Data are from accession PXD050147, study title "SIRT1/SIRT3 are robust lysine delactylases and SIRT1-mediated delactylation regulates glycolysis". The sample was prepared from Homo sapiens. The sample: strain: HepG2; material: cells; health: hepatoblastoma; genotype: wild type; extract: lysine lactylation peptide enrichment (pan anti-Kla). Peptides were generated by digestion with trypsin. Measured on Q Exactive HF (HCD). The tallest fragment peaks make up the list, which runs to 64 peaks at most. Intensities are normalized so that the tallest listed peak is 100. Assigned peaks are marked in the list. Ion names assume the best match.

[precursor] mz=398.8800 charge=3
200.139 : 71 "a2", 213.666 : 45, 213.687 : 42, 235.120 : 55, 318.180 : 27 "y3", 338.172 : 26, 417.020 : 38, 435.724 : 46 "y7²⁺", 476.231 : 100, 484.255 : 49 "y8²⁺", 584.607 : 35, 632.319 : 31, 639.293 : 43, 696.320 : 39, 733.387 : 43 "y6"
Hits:
  NLPHSK[Lactyl]QGNK - 35%
  another sequence or form - 65%